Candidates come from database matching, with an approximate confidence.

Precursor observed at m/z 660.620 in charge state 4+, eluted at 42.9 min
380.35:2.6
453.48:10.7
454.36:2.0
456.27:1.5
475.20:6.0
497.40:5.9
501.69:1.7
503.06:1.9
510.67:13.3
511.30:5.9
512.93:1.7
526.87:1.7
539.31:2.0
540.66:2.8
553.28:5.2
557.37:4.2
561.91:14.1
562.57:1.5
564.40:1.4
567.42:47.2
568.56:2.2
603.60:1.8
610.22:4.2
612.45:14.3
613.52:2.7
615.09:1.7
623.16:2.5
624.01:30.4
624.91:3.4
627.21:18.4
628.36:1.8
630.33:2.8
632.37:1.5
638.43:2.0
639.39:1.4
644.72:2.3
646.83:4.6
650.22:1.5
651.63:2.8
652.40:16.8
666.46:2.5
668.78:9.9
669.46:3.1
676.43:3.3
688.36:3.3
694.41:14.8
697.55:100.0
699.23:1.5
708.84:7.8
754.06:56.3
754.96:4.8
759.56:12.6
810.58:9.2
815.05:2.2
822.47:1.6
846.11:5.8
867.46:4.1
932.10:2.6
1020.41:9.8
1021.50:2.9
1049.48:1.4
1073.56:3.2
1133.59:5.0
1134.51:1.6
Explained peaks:
759.56  y4
380.35  y4++
561.91  y7++ +ESF
668.78  y9++ +IT
697.55  y10++ +G
754.06  y11++ +L
810.58  y12++ +I
846.11  y13++ +A
630.33  b4
1020.41  b8
510.67  b8++
1133.59  b9 +I
567.42  b9++
624.01  b10++ +L
652.40  b11++ +G
867.46  b15++
612.45  b4-H2O or y8++
1021.50  b8 13C
1134.51  b9 13C
Best hit: [TMT6plex]-EGTIGDM[Oxidation]AILGITESFQVK[TMT6plex]R (99%)
Theoretical neutral mass: 2638.4406 Da; Backbone bonds with an ion: 9 of 19; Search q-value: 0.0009

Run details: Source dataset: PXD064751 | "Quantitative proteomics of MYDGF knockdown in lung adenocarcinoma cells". The specimen is from Homo sapiens. Peptides were generated by digestion with trypsin. Data were collected with CID fragmentation on Orbitrap Fusion Lumos. Fragments were measured at unit resolution, so match them within 0.5 m/z.